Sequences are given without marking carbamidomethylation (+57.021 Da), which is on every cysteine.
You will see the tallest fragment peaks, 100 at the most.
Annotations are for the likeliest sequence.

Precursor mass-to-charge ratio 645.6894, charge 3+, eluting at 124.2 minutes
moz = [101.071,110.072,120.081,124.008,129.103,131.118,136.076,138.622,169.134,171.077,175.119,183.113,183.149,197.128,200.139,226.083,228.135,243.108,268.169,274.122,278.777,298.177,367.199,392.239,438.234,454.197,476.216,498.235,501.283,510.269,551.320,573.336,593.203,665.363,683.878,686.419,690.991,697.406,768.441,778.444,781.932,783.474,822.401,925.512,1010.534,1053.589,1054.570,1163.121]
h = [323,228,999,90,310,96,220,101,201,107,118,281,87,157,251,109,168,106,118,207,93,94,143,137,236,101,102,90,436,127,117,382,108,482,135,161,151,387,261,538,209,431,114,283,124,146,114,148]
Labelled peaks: y3 367.199 | y4 438.234 | y5 551.320 | y6 665.363 | y7 778.444 | y8 925.512 | b4 501.283 | b6 697.406 | b7 768.441 | b9 1010.534 | y1-H2O 129.103 | b12-H2O++ 683.878 | int. VP-CO 169.134 | int. VP 197.128 | int. IN-CO 200.139 | int. IN 228.135 | int. NQ 243.108 | int. LC 274.122 | int. PVANQ 510.269 | imm. Q 101.071 | imm. F 120.081 | imm. Y 136.076
First choice: KLCVPVANQFINLAGYK
Est. probability: 99%
Also possible: none found
Molecular formula: C89H143N23O23S; Mass error: +0.8 ppm; Share of listed intensity explained: 61%; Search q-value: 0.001; Neutral mass: 1934.046 Da; Specificity: one end was not made by the enzyme; Order taken from the database: K1-V4, P5-V6, N8-Q9, G15-K17

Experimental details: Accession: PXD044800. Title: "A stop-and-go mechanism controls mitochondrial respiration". Sample organism: Saccharomyces cerevisiae. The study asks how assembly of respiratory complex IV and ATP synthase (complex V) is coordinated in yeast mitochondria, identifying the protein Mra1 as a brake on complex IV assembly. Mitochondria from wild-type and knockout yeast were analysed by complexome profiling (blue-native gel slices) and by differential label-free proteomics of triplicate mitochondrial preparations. Conditions of this sample: material: mitochondria. The protein sample was treated with trypsin for digestion. Instrument for these spectra: Orbitrap Exploris 480.